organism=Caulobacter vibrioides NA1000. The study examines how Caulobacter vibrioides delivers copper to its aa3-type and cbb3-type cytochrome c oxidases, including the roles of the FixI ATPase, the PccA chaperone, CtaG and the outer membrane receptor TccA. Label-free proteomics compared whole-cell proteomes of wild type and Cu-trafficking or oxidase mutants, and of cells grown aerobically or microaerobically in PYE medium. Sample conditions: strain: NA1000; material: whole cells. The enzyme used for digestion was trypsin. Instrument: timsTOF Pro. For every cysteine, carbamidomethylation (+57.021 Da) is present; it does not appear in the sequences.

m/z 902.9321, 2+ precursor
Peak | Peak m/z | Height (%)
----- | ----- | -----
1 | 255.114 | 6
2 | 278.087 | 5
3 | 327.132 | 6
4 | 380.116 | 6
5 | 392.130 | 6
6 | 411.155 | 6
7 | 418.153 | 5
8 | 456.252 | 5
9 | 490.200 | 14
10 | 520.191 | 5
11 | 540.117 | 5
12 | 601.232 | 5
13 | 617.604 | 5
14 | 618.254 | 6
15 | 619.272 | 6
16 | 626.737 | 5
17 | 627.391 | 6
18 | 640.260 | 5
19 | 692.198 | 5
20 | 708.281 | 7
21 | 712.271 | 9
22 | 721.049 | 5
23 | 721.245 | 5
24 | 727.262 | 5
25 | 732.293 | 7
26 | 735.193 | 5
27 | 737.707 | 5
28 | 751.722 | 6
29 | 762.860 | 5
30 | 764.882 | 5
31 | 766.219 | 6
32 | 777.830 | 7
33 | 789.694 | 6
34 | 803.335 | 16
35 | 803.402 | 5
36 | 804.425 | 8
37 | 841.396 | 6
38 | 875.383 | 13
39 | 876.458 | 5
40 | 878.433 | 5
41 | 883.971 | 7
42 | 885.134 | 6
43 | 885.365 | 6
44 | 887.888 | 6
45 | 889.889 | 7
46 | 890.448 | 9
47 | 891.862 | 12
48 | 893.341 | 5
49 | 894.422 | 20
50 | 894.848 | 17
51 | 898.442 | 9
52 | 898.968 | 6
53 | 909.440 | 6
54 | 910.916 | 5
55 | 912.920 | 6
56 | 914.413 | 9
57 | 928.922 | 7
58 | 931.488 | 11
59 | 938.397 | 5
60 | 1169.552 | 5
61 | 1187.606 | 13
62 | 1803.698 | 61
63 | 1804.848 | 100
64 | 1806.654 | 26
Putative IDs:
- M(ox)ENVQNAAQSELEAVR | fairly confident
Mods: oxidation on M1 | Elemental formula: C72H121N23O29S | Precursor error: +4.2 ppm | Bond coverage: 6 of 15 | From protein: Regulatory protein VirG (CCNA_01240, A0A0H3C6V8) | Order taken from the database: M1-E2, N3-V4, Q9-R16
Marked peaks: y8 = 931.488, y11 = 1187.606, y14++ = 764.882, b4 = 490.200, b5 = 618.254, b6 = 732.293, b7 = 803.335, y4-H2O = 456.252, b3-CH4SO = 327.132, b5-NH3 = 601.232, parent-NH3++ = 894.422, parent = 1804.848